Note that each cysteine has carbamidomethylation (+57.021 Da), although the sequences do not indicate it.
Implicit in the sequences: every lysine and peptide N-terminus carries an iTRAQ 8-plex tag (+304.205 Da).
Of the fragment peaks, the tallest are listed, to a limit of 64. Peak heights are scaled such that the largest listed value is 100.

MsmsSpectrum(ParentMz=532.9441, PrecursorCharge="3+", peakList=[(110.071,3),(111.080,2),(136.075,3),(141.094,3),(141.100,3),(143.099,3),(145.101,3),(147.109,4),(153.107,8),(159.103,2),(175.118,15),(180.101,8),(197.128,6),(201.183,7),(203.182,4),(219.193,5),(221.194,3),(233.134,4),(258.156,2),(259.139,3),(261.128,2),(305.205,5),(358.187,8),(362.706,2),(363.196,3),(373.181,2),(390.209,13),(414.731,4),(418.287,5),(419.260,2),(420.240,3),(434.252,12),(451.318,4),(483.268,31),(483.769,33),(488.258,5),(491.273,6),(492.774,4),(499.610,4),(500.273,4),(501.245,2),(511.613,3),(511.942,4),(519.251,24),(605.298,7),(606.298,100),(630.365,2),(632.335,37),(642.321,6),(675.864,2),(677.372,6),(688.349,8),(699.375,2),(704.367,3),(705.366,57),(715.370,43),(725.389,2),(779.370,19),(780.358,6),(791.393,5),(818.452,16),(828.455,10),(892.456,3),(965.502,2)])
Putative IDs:
  EGDVIM(ox)LENTR, 99%
Modifications: oxidation on M6
Molecular formula: C59[13C]7H113N18[15N]O24S
Precursor mass error: -1.7 ppm
Share of listed intensity explained: 62%
Cleavages seen: 9 of 10
Protein: Phosphoglycerate kinase (PGK1, Q9M7P7)
Location: 151-161
Observed mass: 1595.810 Da
Interpreted peaks:
- 175.118: y(1)
- 258.156: y(2)-H2O
- 259.139: y(2)-NH3
- 261.128: int(IM(ox))
- 373.181: y(3)-NH3
- 390.209: y(3)
- 434.252: b(1)
- 491.273: b(2)
- 501.245: y(4)-H2O
- 511.613: precursor-CH4SO^3
- 519.251: y(4)
- 606.298: b(3)
- 632.335: y(5)
- 677.372: a(4)
- 705.366: b(4)
- 715.370: y(6)-CH4SO
- 779.370: y(6)
- 818.452: b(5)
- 828.455: y(7)-CH4SO
- 892.456: y(7)
- 965.502: b(6)

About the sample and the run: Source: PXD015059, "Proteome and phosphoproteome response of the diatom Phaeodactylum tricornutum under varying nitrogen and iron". The sample under study is from Phaeodactylum tricornutum. Experimental condition: material: cells. The proteins underwent trypsin digestion. Data acquired on LTQ Orbitrap Velos.